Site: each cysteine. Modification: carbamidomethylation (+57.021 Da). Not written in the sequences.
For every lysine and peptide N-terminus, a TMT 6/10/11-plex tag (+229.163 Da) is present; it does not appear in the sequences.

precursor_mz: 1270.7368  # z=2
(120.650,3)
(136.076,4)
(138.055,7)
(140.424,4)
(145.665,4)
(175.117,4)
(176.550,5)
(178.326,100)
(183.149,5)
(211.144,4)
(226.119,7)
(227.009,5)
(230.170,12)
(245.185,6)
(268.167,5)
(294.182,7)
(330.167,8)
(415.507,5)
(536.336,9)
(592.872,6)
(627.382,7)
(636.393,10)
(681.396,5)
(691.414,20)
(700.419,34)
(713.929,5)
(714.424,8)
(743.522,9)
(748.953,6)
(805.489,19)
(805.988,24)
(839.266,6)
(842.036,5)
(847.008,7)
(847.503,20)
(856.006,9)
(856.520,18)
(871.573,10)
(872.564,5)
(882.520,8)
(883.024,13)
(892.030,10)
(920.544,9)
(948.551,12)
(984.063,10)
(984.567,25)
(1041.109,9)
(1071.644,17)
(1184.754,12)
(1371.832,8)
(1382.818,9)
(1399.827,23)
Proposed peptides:
1. GKVQAELSQPLTAGGAISELL 99%
Modified residues: only the fixed ones; Molecular formula: C107[13C]8H196N26[15N]2O35; Theoretical neutral mass: 2539.4627 Da; Organism: Homo sapiens; Precursor neutral mass: 2539.459 Da; Order taken from the database: G1-V3, A5-E6, S8-Q9, A13-G15, I17-E19
Peak labels: b11++ iso1 805.988 | b9 1399.827 | b12-NH3++ 847.503 | b11++ 805.489 | b6 1071.644 | b13-NH3++ 883.024 | b15++ 948.551 | cleaved tag 230.170 | b7 1184.754 | b16++ 984.063 | b4 871.573 | b3 743.522 | b12++ 856.006 | b9-NH3 1382.818 | a9 1371.832 | internal ELS 330.167 | b13-H2O++ 882.520 | b12-H2O++ 847.008 | y6-H2O 627.382 | b10++ 748.953 | y2 245.185

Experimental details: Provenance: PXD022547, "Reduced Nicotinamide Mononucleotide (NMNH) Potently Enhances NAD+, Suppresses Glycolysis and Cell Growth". The sample material stems from Homo sapiens. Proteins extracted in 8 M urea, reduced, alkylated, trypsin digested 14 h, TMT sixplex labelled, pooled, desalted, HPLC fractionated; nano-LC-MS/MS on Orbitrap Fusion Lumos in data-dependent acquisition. The digest was prepared with trypsin. Instrument = Orbitrap Fusion Lumos; fragmentation = HCD.